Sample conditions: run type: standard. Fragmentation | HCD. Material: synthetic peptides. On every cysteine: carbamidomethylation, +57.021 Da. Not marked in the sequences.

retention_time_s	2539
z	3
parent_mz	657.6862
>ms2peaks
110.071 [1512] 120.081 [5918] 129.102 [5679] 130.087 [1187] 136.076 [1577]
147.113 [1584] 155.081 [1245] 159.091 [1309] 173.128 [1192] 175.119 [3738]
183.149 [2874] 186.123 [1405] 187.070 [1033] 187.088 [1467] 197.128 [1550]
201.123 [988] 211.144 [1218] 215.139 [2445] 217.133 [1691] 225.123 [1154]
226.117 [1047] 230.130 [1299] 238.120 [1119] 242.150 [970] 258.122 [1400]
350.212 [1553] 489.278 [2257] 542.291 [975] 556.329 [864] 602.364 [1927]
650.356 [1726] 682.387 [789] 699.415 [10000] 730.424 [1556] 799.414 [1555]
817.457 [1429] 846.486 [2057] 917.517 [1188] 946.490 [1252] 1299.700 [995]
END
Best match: AWGKIQDPGTAFPINSIR (firm, 99%)
Modified residues: none
Order not fixed by the main ion series: A1-W2, G3-I5, Q6-D7, P8-T10, N15-I17
Marked peaks: 120.081 is Imm-F, 155.081 is int. PG, 159.091 is Imm-W, 173.128 is int. SI-CO, 175.119 is y1, 183.149 is int. PI-CO, 186.123 is int. GK, 201.123 is int. SI, 211.144 is int. PI, 230.130 is a2, 242.150 is int. IQ, 258.122 is b2, 350.212 is y6^2, 489.278 is y4, 556.329 is b5, 602.364 is y5, 682.387 is y6-NH3, 699.415 is y6, 799.414 is b7, 846.486 is y7, 917.517 is y8